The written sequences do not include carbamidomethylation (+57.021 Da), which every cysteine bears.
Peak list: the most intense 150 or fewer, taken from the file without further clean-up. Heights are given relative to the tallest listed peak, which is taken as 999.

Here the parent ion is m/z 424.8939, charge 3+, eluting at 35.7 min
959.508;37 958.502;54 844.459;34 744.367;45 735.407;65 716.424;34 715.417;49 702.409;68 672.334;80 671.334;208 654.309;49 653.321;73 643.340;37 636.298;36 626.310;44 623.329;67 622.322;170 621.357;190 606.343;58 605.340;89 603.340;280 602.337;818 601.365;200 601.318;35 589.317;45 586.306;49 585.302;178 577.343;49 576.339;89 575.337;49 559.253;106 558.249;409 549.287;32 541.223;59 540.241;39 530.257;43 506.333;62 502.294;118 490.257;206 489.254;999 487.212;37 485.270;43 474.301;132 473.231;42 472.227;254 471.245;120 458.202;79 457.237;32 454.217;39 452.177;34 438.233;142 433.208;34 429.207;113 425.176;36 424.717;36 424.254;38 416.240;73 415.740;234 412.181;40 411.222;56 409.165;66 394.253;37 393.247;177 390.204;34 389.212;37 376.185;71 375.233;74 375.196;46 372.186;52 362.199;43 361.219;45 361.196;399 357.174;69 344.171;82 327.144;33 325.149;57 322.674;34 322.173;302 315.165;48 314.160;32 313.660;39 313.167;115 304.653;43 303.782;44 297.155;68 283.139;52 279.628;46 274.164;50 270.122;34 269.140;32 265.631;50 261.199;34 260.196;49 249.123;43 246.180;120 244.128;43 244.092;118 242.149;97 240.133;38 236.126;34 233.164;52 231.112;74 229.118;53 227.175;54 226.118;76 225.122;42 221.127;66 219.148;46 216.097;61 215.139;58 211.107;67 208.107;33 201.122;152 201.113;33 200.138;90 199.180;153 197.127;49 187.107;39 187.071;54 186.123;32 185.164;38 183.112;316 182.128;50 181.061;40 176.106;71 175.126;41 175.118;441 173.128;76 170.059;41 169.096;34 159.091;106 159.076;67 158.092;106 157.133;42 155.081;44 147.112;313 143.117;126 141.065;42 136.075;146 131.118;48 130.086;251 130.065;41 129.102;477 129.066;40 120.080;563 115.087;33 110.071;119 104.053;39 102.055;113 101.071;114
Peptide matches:
* ADKNELLQWR (confidence 0.99)
Modified residues: none
Calculated monoisotopic mass: 1271.6622 Da
Bond coverage: 9 of 9
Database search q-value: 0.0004
Protein: Major antigen-like (LOC116302483, A0A6P8IMP2)
Residues: 2136-2145
Annotated peaks:
* 175.118 = y1
* 361.196 = y2
* 489.254 = y3
* 602.337 = y4
* 715.417 = y5
* 844.459 = y6
* 958.502 = y7
* 601.318 = y9++
* 187.071 = b2
* 315.165 = b3
* 429.207 = b4
* 558.249 = b5
* 279.628 = b5++
* 671.334 = b6
* 158.092 = y1-NH3
* 344.171 = y2-NH3
* 472.227 = y3-NH3
* 471.245 = y7-NH3++
* 297.155 = b3-H2O
* 412.181 = b4-NH3
* 540.241 = b5-H2O
* 541.223 = b5-NH3
* 653.321 = b6-H2O
* 654.309 = b6-NH3
* 159.076 = a2
* 530.257 = a5
* 643.340 = a6
* 357.174 = internal NEL
* 372.186 = internal KNE
* 485.270 = internal KNEL
* 487.212 = internal DKNE
* 101.071 = Q immonium
* 102.055 = E immonium
* 159.091 = W immonium
* 362.199 = y2 iso1
* 473.231 = y3-NH3 iso1
* 490.257 = y3 iso1
* 559.253 = b5 iso1
* 603.340 = y4 iso1
* 672.334 = b6 iso1
* 716.424 = y5 iso1
* 959.508 = y7 iso1

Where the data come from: Sampled organism(s): Actinia fragacea. Experimental condition: extract: SDT buffer protein extract, trypsin digest. The sample was digested using trypsin. Fragment spectra were generated by HCD and measured on Q Exactive HF.